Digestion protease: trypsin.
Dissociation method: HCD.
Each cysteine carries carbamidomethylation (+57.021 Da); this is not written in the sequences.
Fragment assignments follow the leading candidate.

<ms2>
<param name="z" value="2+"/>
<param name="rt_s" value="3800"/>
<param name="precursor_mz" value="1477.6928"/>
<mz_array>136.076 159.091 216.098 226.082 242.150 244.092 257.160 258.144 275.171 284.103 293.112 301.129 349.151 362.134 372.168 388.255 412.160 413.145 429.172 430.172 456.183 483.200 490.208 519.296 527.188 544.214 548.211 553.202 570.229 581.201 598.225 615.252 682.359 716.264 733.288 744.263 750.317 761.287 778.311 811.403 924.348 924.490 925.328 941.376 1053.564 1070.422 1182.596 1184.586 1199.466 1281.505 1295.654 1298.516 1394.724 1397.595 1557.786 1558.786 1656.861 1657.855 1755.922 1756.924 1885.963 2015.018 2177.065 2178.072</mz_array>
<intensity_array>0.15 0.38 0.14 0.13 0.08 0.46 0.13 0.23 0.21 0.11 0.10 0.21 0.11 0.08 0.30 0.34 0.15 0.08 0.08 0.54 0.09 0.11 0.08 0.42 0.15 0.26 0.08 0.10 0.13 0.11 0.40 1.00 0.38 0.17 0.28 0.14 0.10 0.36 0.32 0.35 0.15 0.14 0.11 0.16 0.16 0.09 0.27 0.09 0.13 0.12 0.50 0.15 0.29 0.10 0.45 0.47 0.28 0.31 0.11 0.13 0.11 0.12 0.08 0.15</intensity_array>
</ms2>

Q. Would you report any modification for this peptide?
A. None.

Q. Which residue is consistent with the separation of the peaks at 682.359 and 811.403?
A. Observed 129.044, residue mass 129.043, matched to glutamate (E).

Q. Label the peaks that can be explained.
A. 275.171 (y2+); 388.255 (y3+); 519.296 (y4+); 682.359 (y5+); 811.403 (y6+); 924.490 (y7+); 1295.654 (y10+); 1394.724 (y11+); 1557.786 (y12+); 1656.861 (y13+); 1755.922 (y14+); 2177.065 (y17+); 244.092 (b2+); 430.172 (b3+); 544.214 (b4+); 615.252 (b5+); 778.311 (b6+); 941.376 (b7+); 1070.422 (b8+); 1199.466 (b9+); 1397.595 (b11+); 257.160 (y2-H2O+); 258.144 (y2-NH3+); 226.082 (b2-H2O+); 412.160 (b3-H2O+); 413.145 (b3-NH3+); 527.188 (b4-NH3+); 598.225 (b5-NH3+); 761.287 (b6-NH3+); 924.348 (b7-NH3+); 1281.505 (b10-NH3+); 216.098 (a2+); 750.317 (a6+); 242.150 (int. IQ); 293.112 (int. YE); 301.129 (int. WN); 349.151 (int. NAY); 372.168 (int. WNA); 136.076 (imm Y); 159.091 (imm W); 1558.786 (y12+ iso1); 1657.855 (y13+ iso1); 1756.924 (y14+ iso1); 2178.072 (y17+ iso1)

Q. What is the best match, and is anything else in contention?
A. NEWNAYYEEVVYVLEEIEYMIQK, firm, 99%